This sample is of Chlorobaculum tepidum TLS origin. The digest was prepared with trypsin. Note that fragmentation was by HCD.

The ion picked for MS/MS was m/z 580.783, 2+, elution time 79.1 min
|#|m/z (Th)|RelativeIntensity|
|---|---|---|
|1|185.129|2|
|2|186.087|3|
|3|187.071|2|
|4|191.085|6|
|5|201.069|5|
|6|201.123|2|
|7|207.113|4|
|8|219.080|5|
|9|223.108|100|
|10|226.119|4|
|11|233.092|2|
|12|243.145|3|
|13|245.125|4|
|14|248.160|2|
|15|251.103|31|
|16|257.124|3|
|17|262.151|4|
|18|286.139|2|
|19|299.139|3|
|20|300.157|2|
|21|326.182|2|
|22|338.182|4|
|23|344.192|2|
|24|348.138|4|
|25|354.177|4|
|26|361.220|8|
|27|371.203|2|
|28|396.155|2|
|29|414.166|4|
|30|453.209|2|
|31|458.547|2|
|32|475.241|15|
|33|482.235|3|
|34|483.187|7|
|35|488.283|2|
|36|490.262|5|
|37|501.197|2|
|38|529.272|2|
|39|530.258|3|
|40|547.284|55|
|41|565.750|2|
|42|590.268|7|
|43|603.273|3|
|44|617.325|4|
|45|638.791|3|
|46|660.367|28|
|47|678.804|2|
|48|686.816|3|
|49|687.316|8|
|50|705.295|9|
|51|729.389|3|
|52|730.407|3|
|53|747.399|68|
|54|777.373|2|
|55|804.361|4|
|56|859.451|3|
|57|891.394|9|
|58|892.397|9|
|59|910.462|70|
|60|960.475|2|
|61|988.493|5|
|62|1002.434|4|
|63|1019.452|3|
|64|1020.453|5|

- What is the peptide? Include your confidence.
  SYYSIGEVSR - near certain

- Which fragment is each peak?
  262.151  y2
361.220  y3
490.262  y4
547.284  y5
660.367  y6
747.399  y7
910.462  y8
251.103  b2
414.166  b3
501.197  b4
245.125  y2-NH3
344.192  y3-NH3
529.272  y5-H2O
530.258  y5-NH3
729.389  y7-H2O
233.092  b2-H2O
396.155  b3-H2O
483.187  b4-H2O
223.108  a2
187.071  GE internal
201.123  SI internal
286.139  GEV internal
300.157  IGE internal

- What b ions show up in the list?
  b2, b3 and b4.

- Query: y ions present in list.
  y2, y3, y4, y5, y6, y7 and y8.

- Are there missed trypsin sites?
  The peptide contains none.

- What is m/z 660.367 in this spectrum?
  m/z 660.367: y6, the last 6 residues (IGEVSR), charge 1+.